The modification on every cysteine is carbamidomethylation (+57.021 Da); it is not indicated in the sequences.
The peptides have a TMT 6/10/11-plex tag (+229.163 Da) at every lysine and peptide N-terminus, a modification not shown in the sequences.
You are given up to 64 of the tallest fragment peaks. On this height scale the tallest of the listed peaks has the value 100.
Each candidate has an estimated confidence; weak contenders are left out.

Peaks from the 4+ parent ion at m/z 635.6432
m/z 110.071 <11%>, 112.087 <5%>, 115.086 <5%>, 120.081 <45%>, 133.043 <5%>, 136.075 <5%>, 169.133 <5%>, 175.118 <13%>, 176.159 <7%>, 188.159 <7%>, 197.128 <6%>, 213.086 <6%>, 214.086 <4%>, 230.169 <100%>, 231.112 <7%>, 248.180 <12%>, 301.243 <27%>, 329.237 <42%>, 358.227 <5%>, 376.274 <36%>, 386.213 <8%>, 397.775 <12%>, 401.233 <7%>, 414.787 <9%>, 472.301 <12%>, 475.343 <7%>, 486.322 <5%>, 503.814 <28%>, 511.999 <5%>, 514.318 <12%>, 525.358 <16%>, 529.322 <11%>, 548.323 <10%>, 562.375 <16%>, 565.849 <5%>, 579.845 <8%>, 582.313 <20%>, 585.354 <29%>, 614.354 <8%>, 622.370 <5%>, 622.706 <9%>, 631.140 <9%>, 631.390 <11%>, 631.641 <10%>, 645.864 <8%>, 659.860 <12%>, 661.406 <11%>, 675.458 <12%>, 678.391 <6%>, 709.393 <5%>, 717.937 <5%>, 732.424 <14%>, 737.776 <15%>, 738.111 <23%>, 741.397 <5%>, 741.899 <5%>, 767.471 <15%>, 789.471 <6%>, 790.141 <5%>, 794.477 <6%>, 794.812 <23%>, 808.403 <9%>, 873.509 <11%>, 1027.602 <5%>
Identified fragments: {"112.09": "imm. R-NH3", "230.17": "intact tag", "301.24": "a(1)", "329.24": "b(1)", "376.27": "y(1)", "397.78": "b(5)^2+", "475.34": "y(2)", "503.81": "b(7)^2+", "512.00": "b(10)^3+", "525.36": "b(3)", "529.32": "y(14)^4+", "562.38": "y(3)", "622.37": "b(12)^3+", "622.71": "b(12)^3+ 13C", "631.14": "parent-H2O^4+", "631.39": "parent-NH3^4+", "631.64": "parent-NH3^4+ 13C", "675.46": "y(4)", "678.39": "int. PVIRPD", "717.94": "y(8)^2+", "737.78": "y(15)^3+", "738.11": "y(15)^3+ 13C", "767.47": "y(9)^2+", "873.51": "y(11)^2+"}
Sequences that fit:
#1 VPVIRPDVAKW[Oxidation]ELSVK [moderate, 70%]
#2 something else [very low, 30%]

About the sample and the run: The sample was obtained from Mus musculus. The sample: material: CD4+ T cell blasts; extract: streptavidin affinity purification; mixed: p110δ-AviTag vs control pull-down, unstimulated vs TCR-stimulated. The protein sample was treated with trypsin for digestion. Mass spectrometer Q Exactive Plus, fragmentation HCD.